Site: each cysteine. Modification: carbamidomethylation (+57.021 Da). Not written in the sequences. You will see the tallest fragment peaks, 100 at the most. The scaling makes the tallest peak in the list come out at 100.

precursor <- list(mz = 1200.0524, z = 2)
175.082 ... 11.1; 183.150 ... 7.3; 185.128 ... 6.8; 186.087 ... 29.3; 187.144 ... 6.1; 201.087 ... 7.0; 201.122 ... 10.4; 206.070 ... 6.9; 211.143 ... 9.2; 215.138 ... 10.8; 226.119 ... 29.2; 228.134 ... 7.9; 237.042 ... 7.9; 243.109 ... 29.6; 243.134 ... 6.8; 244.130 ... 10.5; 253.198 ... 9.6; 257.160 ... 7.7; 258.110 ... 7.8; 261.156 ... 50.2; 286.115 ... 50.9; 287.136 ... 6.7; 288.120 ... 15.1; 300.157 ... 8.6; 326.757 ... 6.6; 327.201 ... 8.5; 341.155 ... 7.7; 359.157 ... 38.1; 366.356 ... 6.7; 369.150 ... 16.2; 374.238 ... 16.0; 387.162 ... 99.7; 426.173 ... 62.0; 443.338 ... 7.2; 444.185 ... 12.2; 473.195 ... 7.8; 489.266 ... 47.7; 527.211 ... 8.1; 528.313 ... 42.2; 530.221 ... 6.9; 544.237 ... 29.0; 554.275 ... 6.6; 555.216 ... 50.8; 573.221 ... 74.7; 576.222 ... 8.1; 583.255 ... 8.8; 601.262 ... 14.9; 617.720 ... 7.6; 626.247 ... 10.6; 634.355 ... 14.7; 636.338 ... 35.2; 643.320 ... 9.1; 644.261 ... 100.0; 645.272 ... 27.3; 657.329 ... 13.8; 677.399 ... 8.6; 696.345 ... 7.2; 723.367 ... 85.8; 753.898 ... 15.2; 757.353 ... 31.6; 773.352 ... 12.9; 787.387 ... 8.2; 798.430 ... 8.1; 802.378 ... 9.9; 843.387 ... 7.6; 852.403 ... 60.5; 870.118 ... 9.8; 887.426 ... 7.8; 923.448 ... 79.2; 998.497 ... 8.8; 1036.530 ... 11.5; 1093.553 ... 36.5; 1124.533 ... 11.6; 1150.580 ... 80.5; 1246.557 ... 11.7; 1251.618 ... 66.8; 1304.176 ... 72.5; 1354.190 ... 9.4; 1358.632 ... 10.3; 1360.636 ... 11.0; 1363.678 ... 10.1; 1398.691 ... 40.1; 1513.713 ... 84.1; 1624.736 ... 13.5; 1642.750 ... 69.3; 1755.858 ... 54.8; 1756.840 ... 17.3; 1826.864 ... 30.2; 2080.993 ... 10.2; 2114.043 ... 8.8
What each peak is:
y2	261.156
y3	374.238
y4	489.266
y5	636.338
y6	723.367
y7	852.403
y8	923.448
y9	1036.530
y10	1093.553
y11	1150.580
y12	1251.618
y13	1398.691
y14	1513.713
y15	1642.750
y16	1755.858
y17	1826.864
b3	286.115
b4	387.162
b5	444.185
b6	573.221
b7	644.261
b8	757.353
y2-NH3	244.130
y15-H2O	1624.736
b4-H2O	369.150
b5-H2O	426.173
b6-H2O	555.216
b7-H2O	626.247
internal-AL	185.128
internal-GQ	186.087
internal-EA	201.087
internal-LE-CO	215.138
internal-LN	228.134
internal-LE	243.134
internal-GEA	258.110
internal-GQT	287.136
internal-TGE	288.120
internal-TGEA	359.157
Best hit: [+43.0058]-GGQTGEALEDFTGGLAESFDLNK (strong)
Modifications: carbamylation on the N-terminus
Elemental formula: C102H155N27O40
Calculated monoisotopic mass: 2398.0925 Da
Precursor error: -0.9 ppm
Intensity explained: 70%
Organism: Nematostella vectensis

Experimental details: The sample under study is from Nematostella vectensis. The protease used was trypsin. The spectra come from Q Exactive, and fragmentation was by HCD.